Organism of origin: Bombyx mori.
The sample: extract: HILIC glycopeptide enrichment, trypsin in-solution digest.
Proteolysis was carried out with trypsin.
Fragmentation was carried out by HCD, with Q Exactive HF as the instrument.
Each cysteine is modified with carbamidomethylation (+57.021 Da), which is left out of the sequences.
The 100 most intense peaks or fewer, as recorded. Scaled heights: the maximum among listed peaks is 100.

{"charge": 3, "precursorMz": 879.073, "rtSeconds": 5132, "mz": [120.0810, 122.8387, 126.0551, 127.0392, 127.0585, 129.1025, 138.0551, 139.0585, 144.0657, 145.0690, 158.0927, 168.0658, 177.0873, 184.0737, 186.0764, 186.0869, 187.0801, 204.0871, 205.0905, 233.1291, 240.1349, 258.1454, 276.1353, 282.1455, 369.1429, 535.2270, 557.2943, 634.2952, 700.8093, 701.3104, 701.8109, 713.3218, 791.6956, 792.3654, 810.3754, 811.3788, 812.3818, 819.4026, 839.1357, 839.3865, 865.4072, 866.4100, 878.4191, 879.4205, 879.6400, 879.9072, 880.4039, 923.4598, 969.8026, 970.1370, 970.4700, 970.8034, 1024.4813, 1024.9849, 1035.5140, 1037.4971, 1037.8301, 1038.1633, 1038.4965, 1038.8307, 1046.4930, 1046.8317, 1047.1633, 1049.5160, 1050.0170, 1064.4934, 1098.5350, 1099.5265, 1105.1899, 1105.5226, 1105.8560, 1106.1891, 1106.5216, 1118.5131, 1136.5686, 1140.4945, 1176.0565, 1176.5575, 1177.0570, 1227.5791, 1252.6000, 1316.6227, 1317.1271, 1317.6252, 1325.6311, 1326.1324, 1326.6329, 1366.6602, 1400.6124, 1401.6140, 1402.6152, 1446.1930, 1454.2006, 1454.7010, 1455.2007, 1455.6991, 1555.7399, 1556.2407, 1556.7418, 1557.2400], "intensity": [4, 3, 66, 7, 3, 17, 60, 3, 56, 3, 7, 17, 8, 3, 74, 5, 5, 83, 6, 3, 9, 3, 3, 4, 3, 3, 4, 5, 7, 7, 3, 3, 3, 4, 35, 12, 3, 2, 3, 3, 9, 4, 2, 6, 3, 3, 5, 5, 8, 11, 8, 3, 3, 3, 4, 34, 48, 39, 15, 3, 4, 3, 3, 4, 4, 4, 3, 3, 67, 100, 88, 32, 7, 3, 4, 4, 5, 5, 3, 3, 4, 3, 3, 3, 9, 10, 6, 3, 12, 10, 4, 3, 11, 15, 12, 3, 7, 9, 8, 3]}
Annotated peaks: y9 1140.4945; y11 1400.6124; y11++ 700.8093; b2 276.1353; y1-NH3 158.0927; b10-H2O 1118.5131; Imm-F 120.0810; y11++ iso1 701.3104; y11++ iso2 701.8109; y11 iso1 1401.6140; y11 iso2 1402.6152
Candidate: FQQVSSTQETVPYSTEDQYNQR 0.90
PTMs: none | Molecular formula: C112H167N31O43 | Bonds covered: 3 of 21 | Precursor neutral mass: 2634.197 Da